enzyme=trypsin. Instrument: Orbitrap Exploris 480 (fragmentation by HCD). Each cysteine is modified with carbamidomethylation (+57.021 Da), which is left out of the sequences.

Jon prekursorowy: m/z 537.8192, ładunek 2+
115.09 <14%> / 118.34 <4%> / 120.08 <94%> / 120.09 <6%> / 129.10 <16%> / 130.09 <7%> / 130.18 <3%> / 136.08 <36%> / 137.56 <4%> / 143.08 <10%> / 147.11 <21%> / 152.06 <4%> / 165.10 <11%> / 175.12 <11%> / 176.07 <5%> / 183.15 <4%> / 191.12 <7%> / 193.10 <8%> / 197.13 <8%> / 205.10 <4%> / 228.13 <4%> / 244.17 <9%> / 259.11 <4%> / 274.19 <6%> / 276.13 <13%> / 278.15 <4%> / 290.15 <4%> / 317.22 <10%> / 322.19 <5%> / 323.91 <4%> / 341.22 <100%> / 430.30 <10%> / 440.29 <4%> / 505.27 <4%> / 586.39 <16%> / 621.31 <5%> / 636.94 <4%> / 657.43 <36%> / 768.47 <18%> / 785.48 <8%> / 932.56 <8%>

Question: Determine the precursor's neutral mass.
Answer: Multiplying (m/z − 1.00728) by 2 gives a neutral mass of 1073.624 Da.

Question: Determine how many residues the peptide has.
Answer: A total of 11 residues.

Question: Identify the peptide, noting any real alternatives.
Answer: AAFQAGVLGLK [confident]

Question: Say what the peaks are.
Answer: a(2) (115.09), F immonium (120.08), y(1)-H2O (129.10), y(1)-NH3 (130.09), b(2) (143.08), y(1) (147.11), internal AGV (228.13), internal FQ (276.13), b(3) (290.15), y(3) (317.22), internal AGVL (341.22), y(4) (430.30), y(6) (586.39), y(7) (657.43), y(8)-NH3 (768.47), y(8) (785.48), y(9) (932.56)

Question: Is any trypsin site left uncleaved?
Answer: None present.

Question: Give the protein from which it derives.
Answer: Ferredoxin--NADP reductase 1 (Rmet_1063, Q1LPH7), residues 28 to 38.

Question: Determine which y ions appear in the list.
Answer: y1, y3, y4, y6, y7, y8 and y9.